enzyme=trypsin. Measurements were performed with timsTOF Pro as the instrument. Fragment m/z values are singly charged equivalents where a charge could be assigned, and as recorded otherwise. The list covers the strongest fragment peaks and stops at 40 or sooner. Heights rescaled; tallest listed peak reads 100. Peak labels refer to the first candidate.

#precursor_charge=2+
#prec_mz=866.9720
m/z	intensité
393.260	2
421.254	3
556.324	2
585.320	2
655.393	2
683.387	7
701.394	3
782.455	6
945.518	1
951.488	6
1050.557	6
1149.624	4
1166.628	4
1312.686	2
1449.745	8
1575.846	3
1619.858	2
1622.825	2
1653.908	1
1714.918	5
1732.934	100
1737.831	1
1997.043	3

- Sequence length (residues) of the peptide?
  15 residues long.

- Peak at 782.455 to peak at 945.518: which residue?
  Here the gap is 163.063, a match for tyrosine (Y) with its residue mass of 163.063.

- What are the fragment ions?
  701.394 y6, 951.488 y8, 1050.557 y9, 1149.624 y10, 1312.686 y11, 1449.745 y12, 1619.858 y14, 421.254 b4, 683.387 b6, 782.455 b7, 945.518 b8, 393.260 a4, 655.393 a6, 1732.934 precursor

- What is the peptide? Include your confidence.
  LGLHYVVYSGLENIR [99%]

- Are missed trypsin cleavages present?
  Missed cleavages: none.

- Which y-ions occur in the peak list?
  y6, y8, y9, y10, y11, y12 and y14.

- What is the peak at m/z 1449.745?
  m/z 1449.745 corresponds to y12, i.e. the last 12 residues (HYVVYSGLENIR), charge 1+.

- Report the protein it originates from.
  NmrA-like family domain-containing protein 1 (Nmral1, Q8K2T1), residues 114 to 128.